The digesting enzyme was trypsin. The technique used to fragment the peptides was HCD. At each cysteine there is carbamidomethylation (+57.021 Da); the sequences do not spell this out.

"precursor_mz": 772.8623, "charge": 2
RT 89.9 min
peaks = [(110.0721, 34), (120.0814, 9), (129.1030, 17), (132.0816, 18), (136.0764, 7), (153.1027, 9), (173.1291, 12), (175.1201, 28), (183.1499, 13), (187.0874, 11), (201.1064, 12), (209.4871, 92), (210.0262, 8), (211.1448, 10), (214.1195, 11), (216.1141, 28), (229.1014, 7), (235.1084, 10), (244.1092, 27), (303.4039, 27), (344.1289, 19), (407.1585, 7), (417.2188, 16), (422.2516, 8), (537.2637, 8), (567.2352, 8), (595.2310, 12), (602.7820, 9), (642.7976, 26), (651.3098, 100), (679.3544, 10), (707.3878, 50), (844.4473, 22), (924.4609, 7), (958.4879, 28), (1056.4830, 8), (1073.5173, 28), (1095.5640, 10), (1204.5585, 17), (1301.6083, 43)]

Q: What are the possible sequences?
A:
  GWPMDNHGNYVVR [very high]

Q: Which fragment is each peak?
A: y11++ (651.3098); y6 (707.3878); y11 (1301.6083); imm H (110.0721); y9 (1073.5173); y1 (175.1201); y8 (958.4879); a2 (216.1141); b2 (244.1092); y11-NH3++ (642.7976); y7 (844.4473); internal-PMD (344.1289); y10 (1204.5585); internal-PM-CO (201.1064); internal-PMDNH (595.2310); y10++ (602.7820); y9-NH3 (1056.4830); y9++ (537.2637); internal-PM (229.1014); imm Y (136.0764)

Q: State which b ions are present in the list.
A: b2.

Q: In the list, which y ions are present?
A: y1, y6, y7, y8, y9, y10 and y11.

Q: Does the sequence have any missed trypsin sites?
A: None.